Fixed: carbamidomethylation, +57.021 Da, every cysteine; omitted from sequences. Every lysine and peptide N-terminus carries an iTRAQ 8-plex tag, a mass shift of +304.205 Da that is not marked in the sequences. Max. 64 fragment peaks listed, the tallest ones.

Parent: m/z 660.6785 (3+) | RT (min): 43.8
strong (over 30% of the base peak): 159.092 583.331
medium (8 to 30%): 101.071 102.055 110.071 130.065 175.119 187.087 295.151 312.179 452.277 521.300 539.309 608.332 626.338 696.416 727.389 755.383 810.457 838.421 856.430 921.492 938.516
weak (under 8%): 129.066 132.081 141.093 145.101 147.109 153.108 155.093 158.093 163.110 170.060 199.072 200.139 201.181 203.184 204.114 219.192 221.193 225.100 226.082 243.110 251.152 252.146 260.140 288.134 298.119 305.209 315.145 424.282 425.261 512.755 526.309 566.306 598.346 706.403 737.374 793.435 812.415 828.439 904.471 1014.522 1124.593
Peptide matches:
1. FSSETWQNLGTLHR	0.99
Mods: only the fixed ones
Formula: C81[13C]7H134N25[15N]O26
Cleavages seen: 13 of 13
Protein: Putative protein-lysine deacylase ABHD14B (ABHD14B, A0A452FQK4)
Location: 43-56
Peak assignments:
159.092 → Imm-W
583.331 → y(5)+
810.457 → y(7)+
755.383 → b(4)+
175.119 → y(1)+
452.277 → b(1)+
110.071 → Imm-H
856.430 → b(5)+
838.421 → b(5)-H2O+
938.516 → y(8)+
539.309 → b(2)+
696.416 → y(6)+
101.071 → Imm-Q
921.492 → y(8)-NH3+
608.332 → b(3)-H2O+
312.179 → y(2)+
295.151 → y(2)-NH3+
626.338 → b(3)+
102.055 → Imm-E
521.300 → b(2)-H2O+
727.389 → a(4)+
793.435 → y(7)-NH3+
526.309 → y(4)+
424.282 → a(1)+
828.439 → a(5)+
737.374 → b(4)-H2O+
260.140 → TW-CO internal
425.261 → y(3)+
566.306 → y(5)-NH3+
158.093 → y(1)-NH3+
288.134 → TW internal
315.145 → WQ internal
598.346 → a(3)+
243.110 → QN internal
1124.593 → y(9)+
251.152 → LH internal

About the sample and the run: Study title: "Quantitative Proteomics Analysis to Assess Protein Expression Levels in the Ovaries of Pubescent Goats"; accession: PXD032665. Sample species: Capra hircus. Sample details: strain: Anhui white goat; material: ovary; itraq mix: prepubertal and pubertal ovaries. The sample was digested using trypsin. These spectra were measured on Q Exactive HF.